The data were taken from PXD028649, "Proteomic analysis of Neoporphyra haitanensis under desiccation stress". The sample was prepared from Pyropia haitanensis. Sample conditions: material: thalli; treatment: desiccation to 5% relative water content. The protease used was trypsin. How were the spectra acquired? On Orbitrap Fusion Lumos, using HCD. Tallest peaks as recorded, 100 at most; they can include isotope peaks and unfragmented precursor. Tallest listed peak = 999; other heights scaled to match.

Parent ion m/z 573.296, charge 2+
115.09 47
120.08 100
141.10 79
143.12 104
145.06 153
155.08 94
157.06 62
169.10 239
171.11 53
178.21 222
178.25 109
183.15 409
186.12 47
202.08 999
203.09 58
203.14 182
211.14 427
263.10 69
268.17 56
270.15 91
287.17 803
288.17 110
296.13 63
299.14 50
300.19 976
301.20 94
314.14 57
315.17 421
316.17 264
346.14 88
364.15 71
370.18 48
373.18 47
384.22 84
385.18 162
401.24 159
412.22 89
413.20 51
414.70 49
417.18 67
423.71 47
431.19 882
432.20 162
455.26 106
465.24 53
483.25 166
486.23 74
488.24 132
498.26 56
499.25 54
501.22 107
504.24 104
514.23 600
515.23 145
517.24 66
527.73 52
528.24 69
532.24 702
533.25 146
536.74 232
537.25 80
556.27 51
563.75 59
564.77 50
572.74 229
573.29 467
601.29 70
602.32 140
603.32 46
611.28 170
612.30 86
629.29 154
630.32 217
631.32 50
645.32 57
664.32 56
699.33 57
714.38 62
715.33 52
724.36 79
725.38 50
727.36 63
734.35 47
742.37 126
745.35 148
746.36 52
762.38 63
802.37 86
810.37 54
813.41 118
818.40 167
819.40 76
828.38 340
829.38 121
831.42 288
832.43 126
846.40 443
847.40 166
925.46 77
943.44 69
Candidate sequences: {"SGGLPAFDTPLA": "99%"}
Modified residues: none
Calculated monoisotopic mass: 1144.5764 Da
Share of listed intensity explained: 59%
Bond coverage: 9 of 11
Observed mass: 1144.577 Da
Fragment ions: y2 (203.14), y3 (300.19), y4 (401.24), y8 (831.42), b2 (145.06), b3 (202.08), b4 (315.17), b5 (412.22), b6 (483.25), b7 (630.32), b8 (745.35), b9 (846.40), b10 (943.44), y5-H2O (498.26), y6-H2O (645.32), y8-H2O (813.41), b6-H2O (465.24), b7-H2O (612.30), b9-H2O (828.38), a4 (287.17), a5 (384.22), a6 (455.26), a9 (818.40), internal GLP (268.17), internal DTP-H2O (296.13), internal DTP (314.14), internal PAF (316.17), internal FDT-H2O (346.14), internal FDT (364.15), internal PAFD (431.19), internal PAFDT (532.24), internal PAFDTP (629.29), immonium F (120.08), b3 iso1 (203.09), a4 iso1 (288.17), y3 iso1 (301.20), internal PAFD iso1 (432.20), internal PAFDT iso1 (533.25), b7 iso1 (631.32), b9-H2O iso1 (829.38), y8 iso1 (832.43), b9 iso1 (847.40)